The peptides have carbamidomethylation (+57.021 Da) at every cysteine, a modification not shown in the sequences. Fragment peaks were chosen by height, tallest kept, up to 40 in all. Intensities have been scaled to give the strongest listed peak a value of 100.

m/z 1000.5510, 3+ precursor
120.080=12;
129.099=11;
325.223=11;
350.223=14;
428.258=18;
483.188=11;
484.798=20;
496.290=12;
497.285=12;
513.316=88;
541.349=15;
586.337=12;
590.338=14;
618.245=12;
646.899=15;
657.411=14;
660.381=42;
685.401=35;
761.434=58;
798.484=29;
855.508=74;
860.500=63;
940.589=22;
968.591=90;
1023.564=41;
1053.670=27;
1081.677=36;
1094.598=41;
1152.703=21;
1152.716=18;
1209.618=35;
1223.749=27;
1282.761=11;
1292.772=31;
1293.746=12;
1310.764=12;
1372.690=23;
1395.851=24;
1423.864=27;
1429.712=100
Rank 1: SRITAGVLGLIAASLFGYDAYVTFPLRQ, confident
Modifications: none
Precursor error: +1.0 ppm
Cleavages seen: 18 of 27
Protein's organism: Sus scrofa
Precursor neutral mass: 2998.631 Da
Residues whose order the peaks leave open: S1-G6, S14-L15, P25-Q28
Labelled peaks: 1429.712 is y12, 968.591 is b10, 513.316 is y4, 855.508 is b9, 860.500 is y7, 761.434 is y6, 660.381 is y5, 1023.564 is y8, 1094.598 is y9, 1081.677 is b11, 1209.618 is y10, 685.401 is b7, 1292.772 is b14-H2O, 798.484 is b8, 1223.749 is b13, 1423.864 is b15, 1372.690 is y11, 940.589 is a10, 484.798 is b10²⁺, 428.258 is b9²⁺, 1152.716 is b12, 120.080 is immonium F, 496.290 is y4-NH3, 1293.746 is b14-NH3, 586.337 is b6, 483.188 is int. FGYD

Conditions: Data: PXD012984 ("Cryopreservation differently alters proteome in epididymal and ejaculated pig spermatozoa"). The sample was prepared from Sus scrofa domesticus. Recorded for this sample: material: spermatozoa. Protein digestion was performed with trypsin. Instrument of acquisition: TripleTOF 5600.